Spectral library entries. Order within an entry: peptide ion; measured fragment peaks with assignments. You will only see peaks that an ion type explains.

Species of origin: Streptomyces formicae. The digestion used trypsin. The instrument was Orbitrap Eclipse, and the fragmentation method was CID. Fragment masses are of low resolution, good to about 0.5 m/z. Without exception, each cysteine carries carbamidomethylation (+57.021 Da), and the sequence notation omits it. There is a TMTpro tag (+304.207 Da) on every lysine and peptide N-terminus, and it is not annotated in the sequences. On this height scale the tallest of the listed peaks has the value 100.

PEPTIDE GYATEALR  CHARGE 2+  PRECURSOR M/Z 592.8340
175.1[13] y1; 271.2[10] y2-17;
288.1[4] y2; 359.3[72] y3;
360.2[5] y3 13C; 362.2[6] b1;
497.3[6] a2; 525.3[23] b2;
583.8[81] precursor-18^2; 660.4[12] y6;
679.4[6] b4-18; 697.5[15] b4;
823.5[12] y7; 826.4[100] b5;
897.4[73] b6; 1010.5[72] b7
Probability: 99%

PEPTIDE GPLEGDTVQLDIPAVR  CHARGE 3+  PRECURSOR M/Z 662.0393
442.3[100] y4; 443.3[33] y4 13C;
456.3[9] y8^2; 505.9[4] y9^2;
528.2[70] b8-18^2; 537.3[43] b8^2;
555.4[18] y5; 572.4[7] b3;
601.8[11] b9^2; 648.9[8] b10-18^2;
653.4[8] y6-17; 670.4[36] y6;
671.4[20] y6 13C; 701.5[7] b4;
702.4[3] b4 13C; 715.9[33] b11^2;
771.9[45] b12^2; 783.5[22] y7;
873.4[3] b6; 906.0[37] b15^2;
911.5[32] y8; 956.5[4] b7-18;
957.5[3] b7-18 13C; 974.5[9] b7;
975.5[5] b7 13C; 1073.6[20] b8;
1429.8[3] b11
Probability: 99%

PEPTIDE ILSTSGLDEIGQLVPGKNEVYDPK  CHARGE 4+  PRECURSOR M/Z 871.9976
418.3[5] b1; 451.3[5] y1;
548.5[44] y2; 549.4[12] y2 13C;
611.0[9] b9^2; 663.4[9] y3;
667.4[16] b10^2; 719.6[3] b4;
751.4[12] b12-18^2 or b12-17^2; 759.9[10] b12^2;
816.5[100] b13^2; 826.7[7] y4;
827.5[5] y4 13C; 925.5[6] y5;
927.5[31] y11^2; 976.6[5] b7;
1054.7[2] y6; 1076.6[14] y14^2;
1168.6[8] y7; 1169.6[6] y7 13C;
1207.6[43] b18-18^2 or b18-17^2; 1220.7[6] b9;
1221.7[4] b9 13C; 1333.7[5] b10;
1390.8[3] b11; 1731.0[5] b14;
1731.8[4] b14 13C
Probability: 99%

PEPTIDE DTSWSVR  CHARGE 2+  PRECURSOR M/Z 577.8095
175.0[8] y1; 361.2[4] y3;
420.2[79] b1; 421.3[2] b1 13C;
521.2[8] b2; 547.2[5] y4;
568.8[52] precursor-18^2; 608.3[10] b3;
735.4[100] y6; 736.4[9] y6 13C;
794.5[21] b4; 863.4[15] b5-18;
881.4[26] b5; 962.5[17] b6-18;
963.5[2] b6-18 13C; 980.5[30] b6;
981.5[3] b6 13C
Probability: 98%

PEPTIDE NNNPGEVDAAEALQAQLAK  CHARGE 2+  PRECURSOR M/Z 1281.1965
419.2[8] b1; 451.4[46] y1;
452.4[10] y1 13C; 522.4[46] y2;
523.3[12] y2 13C; 533.3[16] b2;
630.3[11] b3-17; 635.5[35] y3;
636.5[13] y3 13C; 647.3[76] b3;
648.4[30] b3 13C; 744.3[6] b4;
745.4[8] y4-18; 746.5[15] y4-17;
763.5[30] y4; 764.6[14] y4 13C;
801.5[12] b5; 802.4[6] b5 13C;
834.6[53] y5; 835.6[28] y5 13C;
902.4[7] a6; 913.5[11] b6-17;
930.5[50] b6; 945.6[28] y6-17;
946.5[14] y6-17 13C; 962.7[51] y6;
963.6[32] y6 13C; 1012.5[9] b7-17;
1029.6[50] b7; 1030.4[22] b7 13C;
1075.7[35] y7; 1076.7[30] y7 13C;
1127.6[14] b8-17; 1128.5[11] b8-17 13C;
1144.6[100] b8; 1198.5[9] b9-17;
1215.6[42] b9; 1257.8[11] y9-18;
1258.7[20] a10 or y9-17; 1286.6[8] b10;
1346.8[29] y10; 1398.7[7] b11-17;
1415.7[49] b11; 1417.9[83] y11;
1486.7[37] b12; 1532.9[35] y12;
1582.7[9] b13-17; 1599.8[44] b13;
1632.0[26] y13; 1727.9[24] b14;
1781.9[9] b15-17; 1782.8[9] b15-17 13C;
1798.9[21] b15; 1898.0[14] y16-17;
1915.0[33] y16; 1927.0[14] b16
Probability: 99%

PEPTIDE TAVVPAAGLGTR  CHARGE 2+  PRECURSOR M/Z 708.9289
316.2[6] y3-17; 477.2[28] b2;
576.4[56] b3; 675.5[100] b4;
676.4[10] b4 13C; 700.0[98] precursor-18^2;
725.4[12] y8-17; 742.4[80] y8;
743.6[7] y8 13C; 841.5[56] y9;
843.5[8] b6; 914.6[8] b7;
940.6[31] y10; 1011.7[49] y11;
1084.7[8] b9; 1242.7[13] b11
Probability: 99%